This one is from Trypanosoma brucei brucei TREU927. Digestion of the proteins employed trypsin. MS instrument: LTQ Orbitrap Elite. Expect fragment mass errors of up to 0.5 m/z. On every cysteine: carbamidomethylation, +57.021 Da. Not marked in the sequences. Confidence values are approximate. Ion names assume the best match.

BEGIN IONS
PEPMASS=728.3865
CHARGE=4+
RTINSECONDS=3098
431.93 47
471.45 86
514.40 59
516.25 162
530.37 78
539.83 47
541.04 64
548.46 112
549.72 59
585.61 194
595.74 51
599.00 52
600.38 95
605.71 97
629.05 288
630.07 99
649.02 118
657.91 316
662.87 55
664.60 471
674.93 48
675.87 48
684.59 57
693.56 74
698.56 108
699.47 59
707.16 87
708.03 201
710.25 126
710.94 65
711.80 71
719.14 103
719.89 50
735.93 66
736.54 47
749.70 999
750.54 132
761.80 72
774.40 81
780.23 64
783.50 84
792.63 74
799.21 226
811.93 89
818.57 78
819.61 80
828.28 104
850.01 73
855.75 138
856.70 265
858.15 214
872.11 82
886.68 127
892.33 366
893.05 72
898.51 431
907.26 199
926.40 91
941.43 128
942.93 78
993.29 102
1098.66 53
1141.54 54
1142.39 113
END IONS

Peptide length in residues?
Residues: 28.

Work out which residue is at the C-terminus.
Lysine (K)

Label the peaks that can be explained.
516.25 [y5+] | 941.43 [y9+] | 471.45 [y9++] | 664.60 [y13++] | 749.70 [y15++] | 856.70 [y17++] | 907.26 [y18++] | 993.29 [y20++] | 710.25 [b6+] | 926.40 [b8+] | 549.72 [b10++] | 600.38 [b11++] | 657.91 [b12++] | 707.16 [b13++] | 735.93 [b14++] | 828.28 [b16++] | 1141.54 [b22++] | 783.50 [b15-H2O++] | 799.21 [y16++ or b23+++]

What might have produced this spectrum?
AFQLLHSETATDVGIASIDPSKLPGQSK
Est. probability: 0.99